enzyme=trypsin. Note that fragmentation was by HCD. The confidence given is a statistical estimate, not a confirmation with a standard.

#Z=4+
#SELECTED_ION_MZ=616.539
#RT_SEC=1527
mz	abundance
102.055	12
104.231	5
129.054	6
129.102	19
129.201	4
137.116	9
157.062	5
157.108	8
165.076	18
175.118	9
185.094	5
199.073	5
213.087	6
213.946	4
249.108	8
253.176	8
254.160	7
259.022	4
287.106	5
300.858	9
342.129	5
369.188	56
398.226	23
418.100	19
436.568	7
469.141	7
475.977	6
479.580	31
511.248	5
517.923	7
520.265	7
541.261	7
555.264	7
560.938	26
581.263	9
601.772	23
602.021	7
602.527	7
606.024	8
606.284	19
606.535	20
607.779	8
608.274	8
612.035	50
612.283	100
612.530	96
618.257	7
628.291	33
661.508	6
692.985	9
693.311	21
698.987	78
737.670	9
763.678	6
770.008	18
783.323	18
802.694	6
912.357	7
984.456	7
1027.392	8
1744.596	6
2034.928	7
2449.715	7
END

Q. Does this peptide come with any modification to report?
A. No, nothing to report.

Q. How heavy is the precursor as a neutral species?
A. 2462.127 Da, the result of (m/z minus 1.00728) times 4.

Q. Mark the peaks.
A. 175.118 [y1]; 300.858 [y6 3+]; 398.226 [y8 3+]; 436.568 [y9 3+]; 479.580 [y10 3+]; 517.923 [y11 3+]; 560.938 [y12 3+]; 628.291 [y14 3+]; 698.987 [y16 3+]; 254.160 [b2]; 369.188 [b3]; 581.263 [b5]; 783.323 [b7]; 912.357 [b8]; 1027.392 [b9]; 763.678 [b18 3+]; 157.108 [y1-H2O]; 612.035 [precursor-H2O 4+]; 612.283 [precursor-NH3 4+]; 213.087 [internal PD]; 102.055 [Imm-E]; 612.530 [precursor-NH3 4+ 13C]

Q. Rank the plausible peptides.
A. RPDPDSDEDEDYERERRKR 99%

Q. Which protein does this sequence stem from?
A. Splicing factor 45 (RBM17, Q96I25), residues 150 to 168.

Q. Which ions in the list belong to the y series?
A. y1, y6, y8, y9, y10, y11, y12, y14 and y16.

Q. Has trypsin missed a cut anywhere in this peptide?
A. Uncut after R14, R16, R17 and K18; total 4.